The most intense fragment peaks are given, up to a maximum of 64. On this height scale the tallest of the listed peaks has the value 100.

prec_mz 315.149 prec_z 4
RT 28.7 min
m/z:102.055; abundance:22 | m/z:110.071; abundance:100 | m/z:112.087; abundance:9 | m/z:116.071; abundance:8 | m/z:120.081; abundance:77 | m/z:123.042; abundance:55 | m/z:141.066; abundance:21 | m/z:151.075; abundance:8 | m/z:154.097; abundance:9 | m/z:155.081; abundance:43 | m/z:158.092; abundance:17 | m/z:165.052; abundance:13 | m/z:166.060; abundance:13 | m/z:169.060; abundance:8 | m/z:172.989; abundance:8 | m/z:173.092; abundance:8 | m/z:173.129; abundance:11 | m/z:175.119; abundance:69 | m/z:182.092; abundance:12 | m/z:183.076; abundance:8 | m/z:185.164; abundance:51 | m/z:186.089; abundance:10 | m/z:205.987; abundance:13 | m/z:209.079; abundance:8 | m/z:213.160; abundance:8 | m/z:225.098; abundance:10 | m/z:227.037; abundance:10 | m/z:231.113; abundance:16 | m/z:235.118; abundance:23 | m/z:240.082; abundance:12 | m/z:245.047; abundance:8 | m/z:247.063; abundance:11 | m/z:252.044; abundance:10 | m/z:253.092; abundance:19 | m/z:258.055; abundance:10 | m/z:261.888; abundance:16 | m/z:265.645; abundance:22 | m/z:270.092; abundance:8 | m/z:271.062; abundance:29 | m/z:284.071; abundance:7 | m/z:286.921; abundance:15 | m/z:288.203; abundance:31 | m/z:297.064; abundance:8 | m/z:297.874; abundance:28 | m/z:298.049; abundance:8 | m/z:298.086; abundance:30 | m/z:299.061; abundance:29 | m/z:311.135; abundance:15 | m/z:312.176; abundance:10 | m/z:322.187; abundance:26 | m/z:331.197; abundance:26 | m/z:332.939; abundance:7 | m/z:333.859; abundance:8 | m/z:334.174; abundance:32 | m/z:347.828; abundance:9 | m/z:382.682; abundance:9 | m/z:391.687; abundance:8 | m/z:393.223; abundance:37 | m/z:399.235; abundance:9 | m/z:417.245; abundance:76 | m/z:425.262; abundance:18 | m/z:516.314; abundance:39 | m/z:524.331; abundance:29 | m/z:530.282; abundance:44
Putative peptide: QAEFDHHAFR (99%)
Theoretical neutral mass: 1256.5687 Da | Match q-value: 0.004 | Observed mass: 1256.567 Da | Stretches of unproven order: Q1-F4
Ions assigned:
m/z:102.055; abundance:22; label:Imm-E | m/z:110.071; abundance:100; label:Imm-H | m/z:112.087; abundance:9; label:Imm-R-NH3 | m/z:116.071; abundance:8; label:unknown | m/z:120.081; abundance:77; label:Imm-F | m/z:123.042; abundance:55; label:unknown | m/z:141.066; abundance:21; label:unknown | m/z:151.075; abundance:8; label:unknown | m/z:154.097; abundance:9; label:unknown | m/z:155.081; abundance:43; label:unknown | m/z:158.092; abundance:17; label:y1-NH3+ | m/z:165.052; abundance:13; label:unknown | m/z:166.060; abundance:13; label:unknown | m/z:169.060; abundance:8; label:unknown | m/z:172.989; abundance:8; label:unknown | m/z:173.092; abundance:8; label:unknown | m/z:173.129; abundance:11; label:unknown | m/z:175.119; abundance:69; label:y1+ | m/z:182.092; abundance:12; label:b2-H2O+ | m/z:183.076; abundance:8; label:b2-NH3+ | m/z:185.164; abundance:51; label:unknown | m/z:186.089; abundance:10; label:unknown | m/z:205.987; abundance:13; label:unknown | m/z:209.079; abundance:8; label:unknown | m/z:213.160; abundance:8; label:unknown | m/z:225.098; abundance:10; label:unknown | m/z:227.037; abundance:10; label:unknown | m/z:231.113; abundance:16; label:unknown | m/z:235.118; abundance:23; label:unknown | m/z:240.082; abundance:12; label:unknown | m/z:245.047; abundance:8; label:unknown | m/z:247.063; abundance:11; label:unknown | m/z:252.044; abundance:10; label:unknown | m/z:253.092; abundance:19; label:unknown | m/z:258.055; abundance:10; label:unknown | m/z:261.888; abundance:16; label:unknown | m/z:265.645; abundance:22; label:y4++ | m/z:270.092; abundance:8; label:unknown | m/z:271.062; abundance:29; label:unknown | m/z:284.071; abundance:7; label:unknown | m/z:286.921; abundance:15; label:unknown | m/z:288.203; abundance:31; label:unknown | m/z:297.064; abundance:8; label:unknown | m/z:297.874; abundance:28; label:unknown | m/z:298.049; abundance:8; label:unknown | m/z:298.086; abundance:30; label:unknown | m/z:299.061; abundance:29; label:unknown | m/z:311.135; abundance:15; label:b3-H2O+ | m/z:312.176; abundance:10; label:unknown | m/z:322.187; abundance:26; label:y2+ | m/z:331.197; abundance:26; label:unknown | m/z:332.939; abundance:7; label:unknown | m/z:333.859; abundance:8; label:unknown | m/z:334.174; abundance:32; label:y5++ | m/z:347.828; abundance:9; label:unknown | m/z:382.682; abundance:9; label:y6-H2O++ | m/z:391.687; abundance:8; label:y6++ | m/z:393.223; abundance:37; label:y3+ | m/z:399.235; abundance:9; label:unknown | m/z:417.245; abundance:76; label:unknown | m/z:425.262; abundance:18; label:unknown | m/z:516.314; abundance:39; label:unknown | m/z:524.331; abundance:29; label:unknown | m/z:530.282; abundance:44; label:y4+

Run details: Proteins were proteolysed with trypsin. Spectra were recorded on Q Exactive HF using HCD fragmentation.